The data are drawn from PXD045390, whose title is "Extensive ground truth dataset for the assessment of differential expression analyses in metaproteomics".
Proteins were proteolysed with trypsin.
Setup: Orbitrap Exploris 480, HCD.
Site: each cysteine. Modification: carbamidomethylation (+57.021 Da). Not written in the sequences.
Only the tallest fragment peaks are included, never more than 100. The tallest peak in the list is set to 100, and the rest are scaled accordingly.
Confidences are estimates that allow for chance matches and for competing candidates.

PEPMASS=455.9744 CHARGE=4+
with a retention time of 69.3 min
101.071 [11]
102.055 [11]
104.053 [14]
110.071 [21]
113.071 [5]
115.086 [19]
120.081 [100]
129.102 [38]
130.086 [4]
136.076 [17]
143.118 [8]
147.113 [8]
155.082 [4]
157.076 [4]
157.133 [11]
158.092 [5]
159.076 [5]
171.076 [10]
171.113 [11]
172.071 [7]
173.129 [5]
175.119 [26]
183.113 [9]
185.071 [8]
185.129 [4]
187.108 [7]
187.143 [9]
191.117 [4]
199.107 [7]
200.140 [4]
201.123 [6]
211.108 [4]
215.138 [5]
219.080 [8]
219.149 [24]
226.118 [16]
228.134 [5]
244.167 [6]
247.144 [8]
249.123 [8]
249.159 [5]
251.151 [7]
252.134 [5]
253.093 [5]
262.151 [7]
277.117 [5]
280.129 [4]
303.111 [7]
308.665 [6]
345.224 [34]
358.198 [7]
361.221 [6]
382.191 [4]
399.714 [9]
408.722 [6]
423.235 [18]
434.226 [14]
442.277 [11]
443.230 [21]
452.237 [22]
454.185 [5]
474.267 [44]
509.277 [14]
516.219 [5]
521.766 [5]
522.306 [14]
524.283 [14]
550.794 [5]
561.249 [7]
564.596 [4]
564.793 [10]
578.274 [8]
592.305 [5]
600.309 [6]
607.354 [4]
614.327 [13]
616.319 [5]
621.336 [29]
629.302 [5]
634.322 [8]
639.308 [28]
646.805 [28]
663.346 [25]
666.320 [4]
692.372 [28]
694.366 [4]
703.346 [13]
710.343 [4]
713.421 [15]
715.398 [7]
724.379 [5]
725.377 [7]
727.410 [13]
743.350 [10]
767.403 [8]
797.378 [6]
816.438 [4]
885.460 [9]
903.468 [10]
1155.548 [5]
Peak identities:
| m/z | ion |
|---|---|
| 104.05 | Imm-M |
| 110.07 | Imm-H |
| 136.08 | Imm-Y |
| 158.09 | y1-NH3 |
| 175.12 | y1 |
| 200.14 | a2 |
| 211.11 | b2-NH3 |
| 228.13 | b2 |
| 262.15 | y2 |
| 361.22 | y3 |
| 524.28 | y4 |
| 578.27 | y9(2+) |
| 639.31 | y5 |
| 646.81 | y10(2+) |
| 703.35 | y11(2+) |
| 767.40 | y6 |
| 797.38 | y13(2+) |
| 1155.55 | y9 |
Putative peptide: LNGMIHDCLKDYVSR (confidence 99%)
Explained intensity: 19%; Bond coverage: 10 of 14; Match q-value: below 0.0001
Likely also present: HLVHEVTSPQAFEGLR [z=4] - b2 251.15, y3 345.22, y4 474.27, b5 616.32, y5 621.34, y6 692.37, b7 816.44, b8 903.47